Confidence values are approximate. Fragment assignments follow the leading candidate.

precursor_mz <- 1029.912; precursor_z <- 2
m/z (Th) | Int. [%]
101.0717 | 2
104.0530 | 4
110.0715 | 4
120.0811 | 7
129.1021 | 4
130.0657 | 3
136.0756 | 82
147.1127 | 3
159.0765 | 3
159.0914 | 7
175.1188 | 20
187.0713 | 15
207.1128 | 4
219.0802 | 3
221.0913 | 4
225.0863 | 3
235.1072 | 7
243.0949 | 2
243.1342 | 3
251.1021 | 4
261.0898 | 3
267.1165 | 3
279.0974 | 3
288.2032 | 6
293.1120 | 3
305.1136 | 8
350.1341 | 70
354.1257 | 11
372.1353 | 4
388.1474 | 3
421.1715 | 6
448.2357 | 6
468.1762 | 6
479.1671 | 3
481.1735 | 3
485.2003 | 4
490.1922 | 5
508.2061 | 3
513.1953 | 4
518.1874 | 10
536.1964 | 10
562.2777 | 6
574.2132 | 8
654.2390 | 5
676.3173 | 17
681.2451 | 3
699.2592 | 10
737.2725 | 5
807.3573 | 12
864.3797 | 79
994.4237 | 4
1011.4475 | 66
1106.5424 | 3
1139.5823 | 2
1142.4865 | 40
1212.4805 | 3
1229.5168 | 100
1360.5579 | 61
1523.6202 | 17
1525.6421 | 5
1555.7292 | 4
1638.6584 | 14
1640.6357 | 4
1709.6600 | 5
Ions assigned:
m/z 175.1188: y1 +R
m/z 288.2032: y2 +I
m/z 448.2357: y3 +C[Carbamidomethyl]
m/z 562.2777: y4 +N
m/z 676.3173: y5 +N
m/z 807.3573: y6 +M
m/z 864.3797: y7 +G
m/z 1011.4475: y8 +F
m/z 1142.4865: y9 +M
m/z 1229.5168: y10 +S
m/z 1360.5579: y11 +M
m/z 1523.6202: y12 +Y
m/z 1638.6584: y13 +D
m/z 187.0713: b2 +GE
m/z 350.1341: b3 +Y
m/z 421.1715: b4 +A
m/z 536.1964: b5 +D
m/z 699.2592: b6 +Y
m/z 994.4237: y8-NH3
m/z 1212.4805: y10-NH3
m/z 518.1874: b5-H2O
m/z 681.2451: b6-H2O
m/z 159.0765: a2
m/z 508.2061: a5
m/z 207.1128: int. YA-CO
m/z 219.0802: int. MS
m/z 235.1072: int. YA
m/z 251.1021: int. DY-CO
m/z 279.0974: int. DY
m/z 293.1120: int. EY
m/z 481.1735: int. ADYM
m/z 513.1953: int. YADY
m/z 104.0530: Imm-M
m/z 120.0811: Imm-F
m/z 136.0756: Imm-Y
Leading candidate: GEYADYMSMFGMNNC[Carbamidomethyl]IR, near certain
PTMs: carbamidomethylation on C15
Chemical formula: C86H127N23O28S4
Calculated mass: 2057.8104 Da
Intensity explained: 85%
Bond coverage: 15 of 16
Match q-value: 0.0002
Measured neutral mass: 2057.809 Da
Order taken from the database: G1-E2

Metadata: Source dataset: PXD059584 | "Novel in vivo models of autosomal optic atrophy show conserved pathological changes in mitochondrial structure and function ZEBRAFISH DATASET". Origin (species): Danio rerio. Sample conditions: material: larval heads. Enzymatic digestion was performed using trypsin. MS/MS acquired on Q Exactive. The peak lists were processed by MaxQuant, which moves fragments of known charge to their 1+ m/z.